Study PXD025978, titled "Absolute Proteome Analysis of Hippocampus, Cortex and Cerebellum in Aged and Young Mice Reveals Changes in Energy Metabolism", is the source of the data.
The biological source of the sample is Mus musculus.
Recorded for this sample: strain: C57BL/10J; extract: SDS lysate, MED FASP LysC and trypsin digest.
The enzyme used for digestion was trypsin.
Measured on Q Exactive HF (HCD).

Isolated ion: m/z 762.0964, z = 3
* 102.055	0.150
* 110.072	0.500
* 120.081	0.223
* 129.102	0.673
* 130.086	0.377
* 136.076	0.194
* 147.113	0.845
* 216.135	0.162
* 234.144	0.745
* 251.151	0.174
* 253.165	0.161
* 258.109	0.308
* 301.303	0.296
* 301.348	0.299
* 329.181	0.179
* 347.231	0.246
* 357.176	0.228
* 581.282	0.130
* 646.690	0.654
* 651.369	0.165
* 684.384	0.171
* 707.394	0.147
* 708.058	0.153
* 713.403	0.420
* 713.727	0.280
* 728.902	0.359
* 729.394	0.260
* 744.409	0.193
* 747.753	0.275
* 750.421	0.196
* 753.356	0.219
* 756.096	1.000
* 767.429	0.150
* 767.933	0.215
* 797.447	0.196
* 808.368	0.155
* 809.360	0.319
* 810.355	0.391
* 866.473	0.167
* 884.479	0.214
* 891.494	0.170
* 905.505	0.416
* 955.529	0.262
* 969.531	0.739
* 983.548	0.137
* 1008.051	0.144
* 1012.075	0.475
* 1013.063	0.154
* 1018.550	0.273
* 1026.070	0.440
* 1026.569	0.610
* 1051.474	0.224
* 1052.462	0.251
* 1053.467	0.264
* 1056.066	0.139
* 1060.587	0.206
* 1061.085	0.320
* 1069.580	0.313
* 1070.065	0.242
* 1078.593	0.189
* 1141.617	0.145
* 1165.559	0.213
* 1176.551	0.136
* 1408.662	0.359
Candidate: IRGIVEESVTGVHRLYQLSK, probability 0.99
Modifications: none
Molecular formula: C101H170N30O30
Monoisotopic mass: 2283.2699 Da
Mass error: -1.1 ppm
Intensity explained: 53%
Bonds covered: 10 of 19
Protein: S-adenosylhomocysteine hydrolase-like protein 1 (Ahcyl1, Q80SW1)
Residues: 248-267
Protein's organism: Mus musculus
Observed mass: 2283.267 Da
Peak identities: 756.096 precursor-H2O^3, 147.113 y1, 234.144 y2, 969.531 b17^2, 129.102 y1-H2O, 1026.569 y8-H2O, 110.072 imm H, 1026.070 b18^2, 905.505 b16^2, 130.086 y1-NH3, 1061.085 b19-NH3^2, 1069.580 b19^2, 347.231 y3, 767.933 b14^2 M+1, 884.479 b8, 1060.587 b19-H2O^2, 797.447 b7, 136.076 imm Y, 744.409 y13^2, 329.181 int(QLS), 866.473 b8-H2O, 651.369 y11^2, 216.135 y2-H2O, 253.165 b2-NH3, 102.055 imm E, 767.429 b14^2, 1141.617 b11, 1008.051 y18^2, 983.548 b9